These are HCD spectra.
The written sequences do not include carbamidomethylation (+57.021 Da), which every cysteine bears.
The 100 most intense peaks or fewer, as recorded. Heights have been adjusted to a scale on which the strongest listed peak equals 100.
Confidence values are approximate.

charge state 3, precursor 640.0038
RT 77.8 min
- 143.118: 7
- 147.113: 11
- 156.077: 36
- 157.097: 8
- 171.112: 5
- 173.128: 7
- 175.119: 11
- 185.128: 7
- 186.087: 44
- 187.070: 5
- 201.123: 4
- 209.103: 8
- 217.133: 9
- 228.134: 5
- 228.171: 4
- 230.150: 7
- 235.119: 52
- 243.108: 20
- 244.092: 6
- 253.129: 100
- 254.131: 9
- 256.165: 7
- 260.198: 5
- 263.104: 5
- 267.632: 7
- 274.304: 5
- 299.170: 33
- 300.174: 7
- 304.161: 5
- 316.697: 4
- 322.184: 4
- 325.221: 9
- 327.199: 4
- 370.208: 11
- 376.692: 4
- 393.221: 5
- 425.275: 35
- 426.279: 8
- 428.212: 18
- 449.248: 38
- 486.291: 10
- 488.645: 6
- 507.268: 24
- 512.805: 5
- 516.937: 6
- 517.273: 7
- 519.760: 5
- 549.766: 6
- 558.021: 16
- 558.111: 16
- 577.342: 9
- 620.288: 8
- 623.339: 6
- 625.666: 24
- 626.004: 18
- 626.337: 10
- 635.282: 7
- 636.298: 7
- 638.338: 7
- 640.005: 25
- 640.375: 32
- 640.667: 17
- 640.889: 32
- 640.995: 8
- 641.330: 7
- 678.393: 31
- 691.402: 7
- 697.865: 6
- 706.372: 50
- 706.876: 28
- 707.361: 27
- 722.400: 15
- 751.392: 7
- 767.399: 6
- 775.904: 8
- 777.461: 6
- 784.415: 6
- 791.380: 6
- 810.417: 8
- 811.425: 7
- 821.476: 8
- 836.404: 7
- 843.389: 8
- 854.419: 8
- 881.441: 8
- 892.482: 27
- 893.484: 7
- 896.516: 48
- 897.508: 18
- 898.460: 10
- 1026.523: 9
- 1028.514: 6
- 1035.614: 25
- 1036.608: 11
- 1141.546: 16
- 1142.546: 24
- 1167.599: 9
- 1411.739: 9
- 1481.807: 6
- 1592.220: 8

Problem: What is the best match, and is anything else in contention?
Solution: (carb)-AALAHPFFQDVTKPVPH 99%

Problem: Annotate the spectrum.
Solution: 253.129 = y2, 235.119 = y2-H2O, 706.372 = y12++, 186.087 = b2, 449.248 = y4, 156.077 = y1, 299.170 = b3, 678.393 = y6, 706.876 = y12++ 13C, 892.482 = y8, 640.005 = precursor+++, 507.268 = b5, 1141.546 = b10, 370.208 = b4, 898.460 = b8, 1167.599 = y10, 1026.523 = b9, 254.131 = y2 13C, 1411.739 = y12, 577.342 = y5, 325.221 = internal KPV, 810.417 = y14++, 209.103 = internal AH, 230.150 = internal TK, 256.165 = internal ALA, 751.392 = b7, 173.128 = internal VT-CO, 300.174 = b3 13C, 893.484 = y8 13C, 635.282 = internal PFFQD, 185.128 = internal AL, 244.092 = internal QD, 697.865 = y12-NH3++, 777.461 = y7, 201.123 = internal VT, 322.184 = internal LAH

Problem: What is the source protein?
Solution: Cyclin-dependent kinase 2 (CDK2, P24941), residues 279 to 295.

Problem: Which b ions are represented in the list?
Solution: b2, b3, b4, b5, b7, b8, b9 and b10.

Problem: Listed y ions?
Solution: y1, y2, y4, y5, y6, y7, y8, y10, y12 and y14.